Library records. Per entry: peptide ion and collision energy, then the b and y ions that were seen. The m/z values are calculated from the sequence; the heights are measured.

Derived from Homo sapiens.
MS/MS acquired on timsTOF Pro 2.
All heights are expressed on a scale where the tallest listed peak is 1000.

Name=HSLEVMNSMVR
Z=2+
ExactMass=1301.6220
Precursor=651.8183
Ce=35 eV
# mass/charge	abundance	ion
225.098	783	b2
274.187	349	y2
338.182	482	b3
405.228	603	y3
467.225	313	b4
492.260	639	y4
566.293	120	b5
606.303	603	y5
697.334	446	b6
737.343	289	y6
836.412	723	y7
898.409	145	b8
965.454	301	y8
1029.449	603	b9
1078.538	819	y9
1165.570	1000	y10

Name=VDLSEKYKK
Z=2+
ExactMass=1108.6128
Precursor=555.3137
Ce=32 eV
# mass/charge	abundance	ion
275.208	358	y2
328.187	358	b3
415.219	388	b4
438.271	478	y3
566.366	403	y4
695.409	537	y5
782.441	687	y6
895.525	672	y7
963.515	373	b8
1010.552	1000	y8

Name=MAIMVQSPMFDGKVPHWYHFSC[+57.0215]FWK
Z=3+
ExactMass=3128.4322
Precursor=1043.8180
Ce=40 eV
# mass/charge	abundance	ion
316.169	139	b3
447.209	292	b4
546.278	597	b5
674.336	153	b6
761.368	333	b7
939.948	167	y14^2
1185.043	944	y18^2
1228.559	306	y19^2
1292.588	1000	y20^2
1342.122	486	y21^2
1436.673	153	b13

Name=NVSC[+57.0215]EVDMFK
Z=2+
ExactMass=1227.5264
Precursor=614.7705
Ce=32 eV
# mass/charge	abundance	ion
425.222	343	y3
540.249	151	y4
639.317	726	y5
768.360	315	y6
804.319	151	b7
928.390	343	y7
1015.422	1000	y8

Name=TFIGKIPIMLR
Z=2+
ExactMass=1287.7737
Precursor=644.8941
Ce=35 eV
# mass/charge	abundance	ion
249.123	309	b2
362.207	106	b3
419.229	275	b4
419.243	165	y3
532.328	305	y4
547.324	237	b5
629.380	1000	y5
660.408	182	b6
742.464	220	y6
870.545	42	b8
870.559	42	y7
927.581	182	y8
1040.665	161	y9
1187.733	186	y10

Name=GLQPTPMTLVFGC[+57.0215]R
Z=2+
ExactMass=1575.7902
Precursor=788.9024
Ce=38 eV
# mass/charge	abundance	ion
299.171	277	b3
335.150	204	y2
392.171	209	y3
497.272	165	b5
539.240	228	y4
638.308	165	y5
751.392	272	y6
852.440	107	y7
939.497	49	b9
983.480	340	y8
1038.565	170	b10
1080.533	641	y9
1181.581	228	y10
1185.634	180	b11
1278.633	1000	y11

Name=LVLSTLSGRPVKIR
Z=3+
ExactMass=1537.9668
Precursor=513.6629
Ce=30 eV
# mass/charge	abundance	ion
288.203	137	y2
456.791	363	y8^2
513.333	562	y9^2
514.324	144	b5
563.856	1000	y10^2
607.372	658	y11^2
612.419	68	y5
663.914	699	y12^2
713.449	452	y13^2
1025.658	294	y9